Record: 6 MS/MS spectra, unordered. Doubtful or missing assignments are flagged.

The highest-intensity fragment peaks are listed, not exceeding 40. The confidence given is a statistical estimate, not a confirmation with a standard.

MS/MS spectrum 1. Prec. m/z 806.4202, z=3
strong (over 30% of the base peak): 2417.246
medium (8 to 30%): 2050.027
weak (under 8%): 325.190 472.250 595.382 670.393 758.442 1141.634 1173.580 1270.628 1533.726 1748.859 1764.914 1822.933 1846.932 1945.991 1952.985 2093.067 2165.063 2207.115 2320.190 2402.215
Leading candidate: PLNFVVK[+86.0368]TYAVSHTQEDLNR
Chance of being right: 0.40
Fragment matches: 1533.726 [y_13], 1846.932 [y_15], 1945.991 [y_16], 2093.067 [y_17], 2207.115 [y_18], 2320.190 [y_19], 325.190 [b_3], 472.250 [b_4], 670.393 [b_6], 2417.246 [p]

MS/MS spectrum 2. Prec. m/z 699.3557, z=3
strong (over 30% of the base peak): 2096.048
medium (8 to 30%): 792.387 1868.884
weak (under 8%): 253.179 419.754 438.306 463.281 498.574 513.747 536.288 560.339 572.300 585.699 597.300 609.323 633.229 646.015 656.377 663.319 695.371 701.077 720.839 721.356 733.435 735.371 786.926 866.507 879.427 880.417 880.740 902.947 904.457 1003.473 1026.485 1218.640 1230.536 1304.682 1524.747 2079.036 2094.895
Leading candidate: VKPIW[+31.9898]PIGM[+15.9949]FSGYVDNPK
Chance of being right: 0.90
Theoretical neutral mass: 2095.0448 Da
Fragment matches: 572.300 [y_5], 735.371 [y_6], 792.387 [y_7], 879.427 [y_8], 1026.485 [y_9], 513.747 [y_9^2], 1230.536 [y_11], 720.839 [y_13^2], 1868.884 [y_16], 438.306 [b_4], 656.377 [b_5], 866.507 [b_7], 609.323 [b_10^2], 1304.682 [b_11], 1524.747 [b_13], 663.319 [y_12-H2O^2], 2096.048 [p]

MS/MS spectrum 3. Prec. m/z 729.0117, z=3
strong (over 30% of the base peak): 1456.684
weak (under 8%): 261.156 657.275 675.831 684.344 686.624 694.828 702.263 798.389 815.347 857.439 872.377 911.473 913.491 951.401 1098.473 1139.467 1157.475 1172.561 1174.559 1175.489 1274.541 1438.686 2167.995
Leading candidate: HC[+57.0215]QEFLGSSEVINWK[+86.0368]QH
Chance of being right: 0.40
Fragment matches: 684.344 [y_4], 798.389 [y_5], 911.473 [y_6], 702.263 [b_5], 815.347 [b_6], 872.377 [b_7], 1175.489 [b_10], 1274.541 [b_11], 1157.475 [b_10-H2O]

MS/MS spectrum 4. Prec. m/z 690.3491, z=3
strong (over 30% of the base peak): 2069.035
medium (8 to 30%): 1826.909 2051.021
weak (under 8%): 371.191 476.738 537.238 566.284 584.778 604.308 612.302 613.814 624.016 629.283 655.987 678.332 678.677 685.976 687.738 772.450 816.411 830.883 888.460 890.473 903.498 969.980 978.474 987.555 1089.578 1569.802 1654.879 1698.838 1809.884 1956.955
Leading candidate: LEQEK[+86.0368]EHWMLEAQLAK
Chance of being right: 0.90
Theoretical neutral mass: 2068.0299 Da
Fragment matches: 772.450 [y_7], 903.498 [y_8], 1089.578 [y_9], 613.814 [y_10^2], 678.332 [y_11^2], 1569.802 [y_12], 1698.838 [y_13], 1826.909 [y_14], 978.474 [y_15^2], 371.191 [b_3], 1809.884 [y_14-NH3], 969.980 [y_15-NH3^2], 2069.035 [p]

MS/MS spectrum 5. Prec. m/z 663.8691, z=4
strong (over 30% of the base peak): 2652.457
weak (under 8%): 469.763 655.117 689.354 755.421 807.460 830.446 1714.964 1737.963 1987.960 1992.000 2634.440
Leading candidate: KINFDALLK[+86.0368]FSHITPSTQQHLK
Chance of being right: 0.30
Also possible: K[+86.0368]INFDALLKFSHITPSTQQHLK (0.05)
Fragment matches, assuming the first: 469.763 [y_8^2], 689.354 [b_6], 807.460 [b_13^2], 1714.964 [b_14], 2652.457 [p]

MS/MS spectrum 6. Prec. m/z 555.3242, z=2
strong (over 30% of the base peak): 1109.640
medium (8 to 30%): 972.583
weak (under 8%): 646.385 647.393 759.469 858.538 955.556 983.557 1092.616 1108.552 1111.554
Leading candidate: HNVIK[+86.0368]TGVR
Chance of being right: 0.85
Theoretical neutral mass: 1108.6353 Da
Fragment matches: 646.385 [y_5], 759.469 [y_6], 858.538 [y_7], 972.583 [y_8], 955.556 [y_8-NH3], 1109.640 [p]

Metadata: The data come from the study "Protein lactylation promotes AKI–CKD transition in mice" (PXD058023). The sample is from Mus musculus. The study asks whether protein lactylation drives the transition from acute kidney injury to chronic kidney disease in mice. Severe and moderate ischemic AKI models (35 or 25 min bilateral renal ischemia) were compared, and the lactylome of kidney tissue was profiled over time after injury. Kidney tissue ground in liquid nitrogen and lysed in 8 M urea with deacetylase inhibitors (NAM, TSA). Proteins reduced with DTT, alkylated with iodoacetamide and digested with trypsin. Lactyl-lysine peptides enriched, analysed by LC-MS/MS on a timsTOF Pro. Digestion protease: trypsin. Data acquired on timsTOF Pro. Multiply charged fragments may be listed at their singly charged m/z, since the data were charge-deconvoluted.